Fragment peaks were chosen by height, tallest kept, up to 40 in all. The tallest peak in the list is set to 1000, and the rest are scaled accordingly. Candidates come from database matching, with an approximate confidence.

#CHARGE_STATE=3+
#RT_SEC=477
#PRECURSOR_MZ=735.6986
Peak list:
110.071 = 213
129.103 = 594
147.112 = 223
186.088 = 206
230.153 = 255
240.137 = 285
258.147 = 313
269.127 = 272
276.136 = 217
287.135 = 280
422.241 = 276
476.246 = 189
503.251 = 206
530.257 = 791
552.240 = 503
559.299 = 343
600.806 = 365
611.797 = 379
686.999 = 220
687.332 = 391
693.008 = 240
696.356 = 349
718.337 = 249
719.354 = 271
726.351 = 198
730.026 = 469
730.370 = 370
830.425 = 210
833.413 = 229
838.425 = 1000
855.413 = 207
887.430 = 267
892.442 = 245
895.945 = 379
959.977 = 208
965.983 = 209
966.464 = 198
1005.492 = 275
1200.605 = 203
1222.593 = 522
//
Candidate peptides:
#1 GGATKDPVEKPGNVHHHFQK, carrying a sodium ion in place of a proton (+21.982 Da) at an undetermined site	strong
Explained peaks: 147.112 y1, 422.241 y3, 559.299 y4, 696.356 y5, 833.413 y6, 1200.605 y10, 600.806 y10(2+), 838.425 y14(2+), 895.945 y15(2+), 959.977 y16(2+), 186.088 b3, 287.135 b4, 530.257 b6, 1005.492 b10, 503.251 b10(2+), 892.442 b17(2+), 965.983 b18(2+), 129.103 y1-H2O, 258.147 y2-NH3, 887.430 y15-NH3(2+), 269.127 b4-H2O, 730.026 precursor-NH3(3+), 276.136 internal-FQ, 476.246 internal-PVE[Cation:Na]K, 110.071 H immonium

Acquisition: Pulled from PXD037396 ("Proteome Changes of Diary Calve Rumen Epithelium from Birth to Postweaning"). Derived from Bos taurus. Recorded for this sample: strain: Holstein; material: rumen epithelium. The protease here was trypsin. Fragment spectra were generated by HCD and measured on Q Exactive HF.